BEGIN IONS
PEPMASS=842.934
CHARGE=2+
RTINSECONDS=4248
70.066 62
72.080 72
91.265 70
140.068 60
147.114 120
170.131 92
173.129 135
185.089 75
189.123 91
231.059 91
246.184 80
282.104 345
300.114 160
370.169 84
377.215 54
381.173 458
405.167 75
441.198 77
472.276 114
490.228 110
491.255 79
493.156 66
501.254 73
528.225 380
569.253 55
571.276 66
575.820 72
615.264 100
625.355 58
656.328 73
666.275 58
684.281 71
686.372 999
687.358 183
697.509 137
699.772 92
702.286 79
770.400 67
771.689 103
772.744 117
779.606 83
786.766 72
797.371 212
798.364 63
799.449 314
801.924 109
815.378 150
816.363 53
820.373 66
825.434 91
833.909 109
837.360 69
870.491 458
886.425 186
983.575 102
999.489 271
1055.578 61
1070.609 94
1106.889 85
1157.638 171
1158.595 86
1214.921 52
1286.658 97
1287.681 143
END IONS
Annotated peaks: 70.066 is imm. P; 72.080 is imm. V; 147.114 is y1; 185.089 is a2; 246.184 is y2; 282.104 is b3-H2O; 300.114 is b3; 381.173 is b4-H2O; 441.198 is int PVDE; 528.225 is b5; 615.264 is b6; 684.281 is b7-H2O; 686.372 is y6; 702.286 is b7; 797.371 is b8-H2O; 799.449 is y7; 815.378 is b8; 870.491 is y8; 886.425 is b9; 983.575 is y9; 999.489 is b10; 1070.609 is y10; 1157.638 is y11
Peptide call: DPSVESSIAIPVDEVK
Chance of being right: 0.98
Calculated mass: 1683.8567 Da | Bonds covered: 9 of 15 | Protein match: NAD(P)/FAD-dependent oxidoreductase (ndh, I3R533) | Protein's organism: Haloferax mediterranei | Precursor neutral mass: 1683.853 Da

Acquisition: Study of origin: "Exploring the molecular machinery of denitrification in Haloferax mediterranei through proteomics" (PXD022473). Sample origin: Haloferax mediterranei ATCC 33500. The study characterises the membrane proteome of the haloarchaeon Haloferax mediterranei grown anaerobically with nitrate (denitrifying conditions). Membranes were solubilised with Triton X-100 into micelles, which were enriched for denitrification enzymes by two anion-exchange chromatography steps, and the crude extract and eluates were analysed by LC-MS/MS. Proteolysis: trypsin. Method used for fragmentation: CID.